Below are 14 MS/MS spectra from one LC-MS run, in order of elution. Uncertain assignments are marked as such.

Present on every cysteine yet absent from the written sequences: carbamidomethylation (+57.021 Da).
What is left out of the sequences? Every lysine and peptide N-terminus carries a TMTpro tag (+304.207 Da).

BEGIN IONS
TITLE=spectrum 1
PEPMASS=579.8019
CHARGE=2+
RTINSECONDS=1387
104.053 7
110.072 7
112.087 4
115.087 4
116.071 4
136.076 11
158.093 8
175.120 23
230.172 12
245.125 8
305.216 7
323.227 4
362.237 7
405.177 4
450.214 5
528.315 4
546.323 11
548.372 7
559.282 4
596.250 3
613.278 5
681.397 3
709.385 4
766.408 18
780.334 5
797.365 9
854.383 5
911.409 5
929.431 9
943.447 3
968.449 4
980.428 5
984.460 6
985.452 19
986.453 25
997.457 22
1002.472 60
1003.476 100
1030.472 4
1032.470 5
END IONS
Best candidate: GPSYGMSR, probability 0.99
Calculated monoisotopic mass: 1157.5824 Da; Error: +5.9 ppm; Bond coverage: 5 of 7; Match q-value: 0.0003; Stretches of unproven order: P2-S3, M6-S7
Peak identities: 175.120 = y1+, 766.408 = b5+, 136.076 = immonium Y, 546.323 = b3+, 797.365 = y7+, 245.125 = y2-NH3+, 158.093 = y1-NH3+, 362.237 = b1+, 104.053 = immonium M, 305.216 = intact tag, 613.278 = y5+, 450.214 = y4+, 780.334 = y7-NH3+, 112.087 = immonium R-NH3, 405.177 = int(PSYG), 709.385 = b4+, 528.315 = b3-H2O+, 596.250 = y5-NH3+

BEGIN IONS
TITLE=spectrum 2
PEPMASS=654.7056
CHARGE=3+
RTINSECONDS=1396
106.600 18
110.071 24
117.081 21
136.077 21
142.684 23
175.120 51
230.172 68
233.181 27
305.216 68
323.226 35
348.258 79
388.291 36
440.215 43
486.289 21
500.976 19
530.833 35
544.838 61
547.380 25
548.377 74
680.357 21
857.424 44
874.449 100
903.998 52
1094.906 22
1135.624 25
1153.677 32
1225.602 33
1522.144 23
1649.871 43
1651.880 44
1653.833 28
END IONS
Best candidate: KSTYPPSGPTYR, probability 0.90
Calculated monoisotopic mass: 1961.0868 Da; Error: +4.2 ppm; Bond coverage: 3 of 11; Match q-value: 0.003; Stretches of unproven order: S2-Y4, P5-Y11
Peak identities: 874.449 = y8+, 305.216 = intact tag, 544.838 = b4++, 175.120 = y1+, 857.424 = y8-NH3+, 440.215 = int(PSGPT), 1225.602 = y11+, 136.077 = immonium Y

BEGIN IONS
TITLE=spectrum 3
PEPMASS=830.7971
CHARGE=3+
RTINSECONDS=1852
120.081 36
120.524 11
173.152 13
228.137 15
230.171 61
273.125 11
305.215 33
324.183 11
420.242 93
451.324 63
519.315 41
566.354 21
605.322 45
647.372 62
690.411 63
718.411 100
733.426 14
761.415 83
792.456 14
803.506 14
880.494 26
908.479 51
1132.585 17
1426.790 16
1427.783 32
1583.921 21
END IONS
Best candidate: DVQNFPAATDEKDK, probability 0.99
Calculated monoisotopic mass: 2489.3584 Da; Error: +4.5 ppm; Bond coverage: 7 of 13; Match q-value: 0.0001; Stretches of unproven order: P6-K12
Peak identities: 420.242 = b1+, 761.415 = b4+, 451.324 = y1+, 647.372 = b3+, 908.479 = b5+, 519.315 = b2+, 120.081 = immonium F, 305.215 = intact tag, 880.494 = a5+, 566.354 = y2+, 228.137 = int(VQ)

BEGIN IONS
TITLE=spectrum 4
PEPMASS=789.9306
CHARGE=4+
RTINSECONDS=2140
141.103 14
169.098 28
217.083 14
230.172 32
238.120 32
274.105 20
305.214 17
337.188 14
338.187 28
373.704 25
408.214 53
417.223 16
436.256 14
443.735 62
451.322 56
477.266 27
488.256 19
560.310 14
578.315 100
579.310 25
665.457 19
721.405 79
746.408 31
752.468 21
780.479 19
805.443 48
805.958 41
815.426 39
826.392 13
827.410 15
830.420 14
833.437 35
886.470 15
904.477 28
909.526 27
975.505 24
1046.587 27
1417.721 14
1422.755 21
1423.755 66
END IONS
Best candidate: GDTPASAAGDTLSVPAPAVQHEDTIK, probability 0.90
Calculated monoisotopic mass: 3155.6596 Da; Error: +10.7 ppm; Bond coverage: 13 of 25; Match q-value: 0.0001; Stretches of unproven order: G1-D2, P4-A5, G9-V14, P15-A16, P17-Q20, T24-I25
Peak identities: 578.315 = b3+, 721.405 = y10++, 451.322 = y1+, 805.443 = y12++, 815.426 = b6-H2O+, 833.437 = b6+, 746.408 = b5+, 169.098 = int(PA), 904.477 = b7+, 477.266 = b2+, 909.526 = y5+, 1046.587 = y6+, 579.310 = y7-NH3++, 975.505 = b8+, 274.105 = int(GDT), 665.457 = y3+, 780.479 = y4+, 305.214 = intact tag, 886.470 = b7-H2O+, 337.188 = int(PAPA), 141.103 = int(PA-CO), 436.256 = int(PAPAV), 217.083 = int(DT), 560.310 = b3-H2O+

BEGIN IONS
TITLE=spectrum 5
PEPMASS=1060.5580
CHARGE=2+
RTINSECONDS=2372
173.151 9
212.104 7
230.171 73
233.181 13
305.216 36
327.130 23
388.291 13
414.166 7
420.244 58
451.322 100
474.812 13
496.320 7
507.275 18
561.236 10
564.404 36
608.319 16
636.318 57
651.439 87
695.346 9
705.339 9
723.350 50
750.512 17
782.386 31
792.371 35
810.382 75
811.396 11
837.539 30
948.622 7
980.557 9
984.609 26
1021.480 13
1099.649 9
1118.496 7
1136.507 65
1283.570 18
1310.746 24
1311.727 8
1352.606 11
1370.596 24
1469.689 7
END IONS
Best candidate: DSESSPNDFSVSLK, probability 0.99
Calculated monoisotopic mass: 2119.0930 Da; Error: +4.0 ppm; Bond coverage: 12 of 13; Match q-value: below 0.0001; Stretches of unproven order: P6-N7
Peak identities: 451.322 = y1+, 651.439 = y3+, 810.382 = b5+, 1136.507 = b8+, 420.244 = b1+, 636.318 = b3+, 723.350 = b4+, 305.216 = intact tag, 564.404 = y2+, 792.371 = b5-H2O+, 782.386 = a5+, 837.539 = y5+, 984.609 = y6+, 1310.746 = y9+, 1370.596 = b10+, 327.130 = int(PND), 507.275 = b2+, 1283.570 = b9+, 750.512 = y4+, 608.319 = a3+, 1021.480 = b7+, 1352.606 = b10-H2O+, 561.236 = int(PNDFS), 705.339 = b4-H2O+, 1469.689 = b11+, 414.166 = int(SPND), 1118.496 = b8-H2O+, 212.104 = int(PN)

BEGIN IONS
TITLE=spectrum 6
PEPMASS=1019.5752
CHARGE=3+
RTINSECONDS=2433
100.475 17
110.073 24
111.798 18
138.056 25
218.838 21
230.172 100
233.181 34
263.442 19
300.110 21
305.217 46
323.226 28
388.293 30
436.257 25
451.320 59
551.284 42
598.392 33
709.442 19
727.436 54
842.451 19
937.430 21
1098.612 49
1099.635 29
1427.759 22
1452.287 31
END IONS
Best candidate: MDKNKDDQITLDEFK, probability 0.90
Calculated monoisotopic mass: 3055.7006 Da; Error: +1.0 ppm; Bond coverage: 6 of 14; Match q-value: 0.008; Stretches of unproven order: K3-L11
Peak identities: 451.320 = y1+, 727.436 = y3+, 305.217 = intact tag, 551.284 = b2+, 598.392 = y2+, 1099.635 = b11-NH3++, 436.257 = b1+, 842.451 = y4+

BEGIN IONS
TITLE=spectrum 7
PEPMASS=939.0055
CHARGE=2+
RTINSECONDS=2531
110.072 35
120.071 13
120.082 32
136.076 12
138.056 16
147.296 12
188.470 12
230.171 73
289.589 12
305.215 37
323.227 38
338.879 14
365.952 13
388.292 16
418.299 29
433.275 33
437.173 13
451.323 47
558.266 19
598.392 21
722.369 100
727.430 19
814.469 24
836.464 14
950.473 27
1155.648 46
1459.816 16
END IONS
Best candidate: QSSDPMLSEFK, probability 0.99
Calculated monoisotopic mass: 1875.9897 Da; Error: +3.6 ppm; Bond coverage: 6 of 10; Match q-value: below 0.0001; Stretches of unproven order: S2-D4, P5-L7
Peak identities: 722.369 = b4+, 451.323 = y1+, 1155.648 = y7+, 305.215 = intact tag, 433.275 = b1+, 120.082 = immonium F, 814.469 = y4+, 598.392 = y2+, 727.430 = y3+, 558.266 = int(PMLSE)

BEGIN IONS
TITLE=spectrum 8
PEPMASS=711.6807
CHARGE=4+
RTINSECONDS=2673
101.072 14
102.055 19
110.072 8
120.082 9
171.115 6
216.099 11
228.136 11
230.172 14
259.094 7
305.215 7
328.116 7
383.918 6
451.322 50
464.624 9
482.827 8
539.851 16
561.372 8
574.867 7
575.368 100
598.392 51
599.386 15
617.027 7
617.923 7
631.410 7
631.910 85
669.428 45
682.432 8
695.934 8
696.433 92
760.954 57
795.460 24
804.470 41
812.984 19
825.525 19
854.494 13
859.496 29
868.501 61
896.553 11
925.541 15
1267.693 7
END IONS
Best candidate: KVQGGALEESQLVAGVAFK, probability 0.99
Calculated monoisotopic mass: 2842.6738 Da; Error: +7.0 ppm; Bond coverage: 13 of 18; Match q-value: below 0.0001; Stretches of unproven order: K1-Q3, L12-V13, G15-V16
Peak identities: 575.368 = b6++, 696.433 = b8++, 631.910 = b7++, 868.501 = b11++, 760.954 = b9++, 598.392 = y2+, 451.322 = y1+, 669.428 = y3+, 804.470 = b10++, 859.496 = b11-H2O++, 795.460 = b10-H2O++, 825.525 = y5+, 102.055 = immonium E, 539.851 = b5++, 101.072 = immonium Q, 228.136 = int(VQ), 896.553 = y6+, 216.099 = int(SQ), 120.082 = immonium F, 482.827 = b3++, 305.215 = intact tag, 259.094 = int(EE), 171.115 = int(VA)

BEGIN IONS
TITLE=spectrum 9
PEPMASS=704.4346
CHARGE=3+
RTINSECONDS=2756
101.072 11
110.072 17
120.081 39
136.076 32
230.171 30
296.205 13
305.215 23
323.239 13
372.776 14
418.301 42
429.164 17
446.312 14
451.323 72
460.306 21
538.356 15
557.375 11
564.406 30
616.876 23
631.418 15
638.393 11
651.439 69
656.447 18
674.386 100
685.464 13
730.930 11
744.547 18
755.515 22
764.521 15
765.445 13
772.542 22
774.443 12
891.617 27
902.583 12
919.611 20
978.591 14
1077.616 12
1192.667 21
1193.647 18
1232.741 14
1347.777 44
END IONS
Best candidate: RLVVFPTDDISLK, probability 0.99
Calculated monoisotopic mass: 2110.2647 Da; Error: +8.2 ppm; Bond coverage: 7 of 12; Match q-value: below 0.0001; Stretches of unproven order: R1-V4, P6-D8
Peak identities: 674.386 = b9++, 451.323 = y1+, 651.439 = y3+, 1347.777 = b9+, 120.081 = immonium F, 564.406 = y2+, 891.617 = a5+, 305.215 = intact tag, 616.876 = b8++, 755.515 = b4-NH3+, 772.542 = b4+, 1192.667 = y8+, 460.306 = b5++, 919.611 = b5+, 744.547 = a4+, 656.447 = b3-NH3+, 429.164 = int(PTDD), 764.521 = y4+, 1232.741 = b8+, 765.445 = b11-H2O++, 902.583 = b5-NH3+, 1077.616 = y7-H2O+, 774.443 = b11++, 557.375 = b2-NH3+, 730.930 = b10++

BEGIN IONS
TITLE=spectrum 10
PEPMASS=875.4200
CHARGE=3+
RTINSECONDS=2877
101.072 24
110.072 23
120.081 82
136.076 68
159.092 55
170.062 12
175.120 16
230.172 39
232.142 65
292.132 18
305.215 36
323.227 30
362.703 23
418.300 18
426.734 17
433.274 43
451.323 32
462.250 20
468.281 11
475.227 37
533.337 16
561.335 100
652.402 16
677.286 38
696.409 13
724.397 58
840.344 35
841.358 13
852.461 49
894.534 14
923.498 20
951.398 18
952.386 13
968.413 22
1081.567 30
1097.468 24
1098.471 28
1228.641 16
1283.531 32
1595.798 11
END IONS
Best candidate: QQYQATGFLWEQYSDQDGR, probability 0.99
Calculated monoisotopic mass: 2623.2264 Da; Error: +4.5 ppm; Bond coverage: 15 of 18; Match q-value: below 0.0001; Stretches of unproven order: T6-G7, S14-D15, Q16-D17
Peak identities: 561.335 = b2+, 120.081 = immonium F, 136.076 = immonium Y, 232.142 = y2+, 724.397 = b3+, 159.092 = immonium W, 852.461 = b4+, 433.274 = b1+, 677.286 = y6+, 475.227 = y4+, 305.215 = intact tag, 840.344 = y7+, 1283.531 = y10+, 1081.567 = b7+, 1098.471 = y9+ M+1, 1097.468 = y9+, 101.072 = immonium Q, 968.413 = y8+, 923.498 = b5+, 292.132 = int(QY), 951.398 = y8-NH3+, 175.120 = y1+, 533.337 = a2+, 1228.641 = b8+, 696.409 = a3+

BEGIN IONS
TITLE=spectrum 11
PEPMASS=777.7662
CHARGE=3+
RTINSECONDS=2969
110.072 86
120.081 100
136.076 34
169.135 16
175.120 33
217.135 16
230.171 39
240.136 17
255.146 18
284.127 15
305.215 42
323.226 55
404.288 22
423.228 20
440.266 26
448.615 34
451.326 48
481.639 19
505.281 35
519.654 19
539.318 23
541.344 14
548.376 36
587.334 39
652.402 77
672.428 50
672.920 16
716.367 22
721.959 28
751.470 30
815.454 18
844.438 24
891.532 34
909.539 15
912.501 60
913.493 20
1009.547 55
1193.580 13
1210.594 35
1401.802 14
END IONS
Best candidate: SFLVASVLPGPDGNVNSPTR, probability 0.90
Calculated monoisotopic mass: 2330.2555 Da; Error: +9.1 ppm; Bond coverage: 7 of 19; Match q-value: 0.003; Stretches of unproven order: S1-F2, A5-S6, V7-L8, P9-D12, G13-T19
Peak identities: 120.081 = immonium F, 652.402 = b3+, 305.215 = intact tag, 1210.594 = y12+, 891.532 = b6-H2O+, 175.120 = y1+, 751.470 = b4+, 844.438 = y8+, 539.318 = b2+, 909.539 = b6+

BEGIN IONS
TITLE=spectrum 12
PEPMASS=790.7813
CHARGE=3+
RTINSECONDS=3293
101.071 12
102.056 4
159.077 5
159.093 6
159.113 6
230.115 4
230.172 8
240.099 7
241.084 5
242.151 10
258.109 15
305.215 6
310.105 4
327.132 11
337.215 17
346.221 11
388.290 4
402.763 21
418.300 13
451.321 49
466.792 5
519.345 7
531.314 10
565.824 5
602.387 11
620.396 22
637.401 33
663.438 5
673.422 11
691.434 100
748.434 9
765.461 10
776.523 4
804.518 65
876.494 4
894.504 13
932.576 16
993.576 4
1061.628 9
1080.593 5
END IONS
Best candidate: LTTALQESAASVEQWK, probability 0.99
Calculated monoisotopic mass: 2369.3088 Da; Error: +5.6 ppm; Bond coverage: 12 of 15; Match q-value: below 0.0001; Stretches of unproven order: S8-S11
Peak identities: 691.434 = b4+, 804.518 = b5+, 451.321 = y1+, 637.401 = y2+, 620.396 = b3+, 932.576 = b6+, 258.109 = int(QE), 894.504 = y4+, 418.300 = b1+, 101.071 = immonium Q, 673.422 = b4-H2O+, 602.387 = b3-H2O+, 242.151 = int(LQ), 765.461 = y3+, 1061.628 = b7+, 748.434 = y3-NH3+, 240.099 = int(QE-H2O), 519.345 = b2+, 305.215 = intact tag, 159.093 = immonium W, 663.438 = a4+, 159.077 = int(SA), 876.494 = y4-H2O+, 776.523 = a5+, 993.576 = y5+, 102.056 = immonium E, 230.115 = int(SAA)

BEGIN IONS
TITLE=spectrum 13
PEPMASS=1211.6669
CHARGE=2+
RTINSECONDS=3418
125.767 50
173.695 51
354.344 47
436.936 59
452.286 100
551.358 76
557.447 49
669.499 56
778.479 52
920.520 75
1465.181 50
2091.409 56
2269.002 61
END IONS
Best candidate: FVGLGVFVDTYPNEEK, probability 0.60
Peak identities: 452.286 = b1+, 551.358 = b2+, 778.479 = b5+

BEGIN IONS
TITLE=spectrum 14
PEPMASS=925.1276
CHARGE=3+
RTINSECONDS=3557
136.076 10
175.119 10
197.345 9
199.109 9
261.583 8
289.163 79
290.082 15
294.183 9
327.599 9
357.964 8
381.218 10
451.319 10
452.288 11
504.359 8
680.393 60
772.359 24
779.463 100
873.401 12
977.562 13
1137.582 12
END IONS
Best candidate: FIDVPTLCEMLNYTPSPSNDR, probability 0.90
Calculated monoisotopic mass: 2772.3423 Da; Error: +6.7 ppm; Bond coverage: 6 of 20; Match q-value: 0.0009; Stretches of unproven order: F1-D3, P5-T6, L7-Y13, P15-D20
Peak identities: 779.463 = b4+, 680.393 = b3+, 772.359 = y7+, 290.082 = int(CE), 977.562 = b6+, 873.401 = y8+, 136.076 = immonium Y, 175.119 = y1+, 199.109 = int(PT)

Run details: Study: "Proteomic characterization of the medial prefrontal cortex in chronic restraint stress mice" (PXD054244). organism=Mus musculus. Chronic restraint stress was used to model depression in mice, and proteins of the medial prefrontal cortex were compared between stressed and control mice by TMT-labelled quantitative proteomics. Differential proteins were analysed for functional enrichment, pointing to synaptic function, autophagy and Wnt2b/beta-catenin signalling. For digestion, trypsin was used. Run on Orbitrap Fusion Lumos.